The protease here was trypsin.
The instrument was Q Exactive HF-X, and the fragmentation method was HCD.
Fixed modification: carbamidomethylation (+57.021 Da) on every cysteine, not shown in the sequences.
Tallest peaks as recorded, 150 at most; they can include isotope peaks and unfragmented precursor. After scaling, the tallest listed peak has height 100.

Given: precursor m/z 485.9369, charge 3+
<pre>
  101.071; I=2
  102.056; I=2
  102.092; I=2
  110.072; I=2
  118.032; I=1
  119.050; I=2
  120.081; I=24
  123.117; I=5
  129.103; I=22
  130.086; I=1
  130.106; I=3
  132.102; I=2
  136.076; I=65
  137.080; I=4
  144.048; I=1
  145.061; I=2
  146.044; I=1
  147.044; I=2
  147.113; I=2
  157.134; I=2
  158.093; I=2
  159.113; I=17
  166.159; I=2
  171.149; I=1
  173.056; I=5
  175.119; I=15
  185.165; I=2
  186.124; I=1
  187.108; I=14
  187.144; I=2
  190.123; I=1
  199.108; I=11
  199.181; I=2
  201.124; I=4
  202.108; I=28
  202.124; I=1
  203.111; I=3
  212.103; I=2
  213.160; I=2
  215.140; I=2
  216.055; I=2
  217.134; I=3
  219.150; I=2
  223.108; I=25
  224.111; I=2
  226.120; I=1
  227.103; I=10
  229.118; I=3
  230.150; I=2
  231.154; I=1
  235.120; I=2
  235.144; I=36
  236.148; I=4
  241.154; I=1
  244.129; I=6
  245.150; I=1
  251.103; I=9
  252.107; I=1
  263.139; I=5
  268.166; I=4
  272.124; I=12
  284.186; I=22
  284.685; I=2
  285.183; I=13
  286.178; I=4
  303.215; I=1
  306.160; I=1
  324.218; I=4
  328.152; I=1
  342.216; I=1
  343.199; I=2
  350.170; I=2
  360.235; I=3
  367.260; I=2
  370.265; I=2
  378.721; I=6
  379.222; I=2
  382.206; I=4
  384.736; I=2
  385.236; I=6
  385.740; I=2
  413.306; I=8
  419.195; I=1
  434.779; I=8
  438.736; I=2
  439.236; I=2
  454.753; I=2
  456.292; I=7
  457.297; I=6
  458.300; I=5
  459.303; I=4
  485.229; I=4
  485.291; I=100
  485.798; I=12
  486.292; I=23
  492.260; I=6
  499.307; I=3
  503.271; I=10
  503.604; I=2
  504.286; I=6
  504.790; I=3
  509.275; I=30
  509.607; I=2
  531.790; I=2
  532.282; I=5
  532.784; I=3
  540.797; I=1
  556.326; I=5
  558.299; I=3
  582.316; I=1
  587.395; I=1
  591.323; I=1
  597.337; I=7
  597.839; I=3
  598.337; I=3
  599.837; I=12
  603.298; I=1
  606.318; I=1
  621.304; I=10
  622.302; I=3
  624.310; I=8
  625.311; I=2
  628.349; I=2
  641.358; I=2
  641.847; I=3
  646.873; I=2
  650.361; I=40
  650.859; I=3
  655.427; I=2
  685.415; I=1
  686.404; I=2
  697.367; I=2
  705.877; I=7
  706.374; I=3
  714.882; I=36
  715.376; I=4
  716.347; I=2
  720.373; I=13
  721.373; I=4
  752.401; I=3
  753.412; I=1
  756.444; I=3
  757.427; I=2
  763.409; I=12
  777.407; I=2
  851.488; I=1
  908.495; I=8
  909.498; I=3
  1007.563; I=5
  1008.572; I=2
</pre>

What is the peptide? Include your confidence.
YVSVVGVKPHSGNL [99%]

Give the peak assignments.
- imm. Y, 136.08
- a2+, 235.14
- y6+, 624.31
- y9+, 908.50
- y12++, 597.34
- y10++, 504.29
- b2+, 263.14
- y10+, 1007.56
- imm. Y 13C, 137.08
- a2+ 13C, 236.15
- internal VSV-H2O, 268.17
- internal VSV, 286.18
- y10++ 13C, 504.79
- y7+, 752.40
- y9+ 13C, 909.50
- y2-NH3+, 229.12
- y12++ 13C, 597.84
- y12++ 13C2, 598.34
- y10+ 13C, 1008.57
- internal SVVG, 343.20
- b3+, 350.17
- y6+ 13C, 625.31
- imm. H, 110.07
- y1+, 132.10
- y9++, 454.75
- y13++, 646.87
Probably co-isolated: DGVFPETSNEGRVPVGKR (4+), giving b2+ 173.06, y1+ 175.12, b3+ 272.12, y2+ 303.22, y3+ 360.24, b4+ 419.20, y4+ 459.30, y6+ 655.43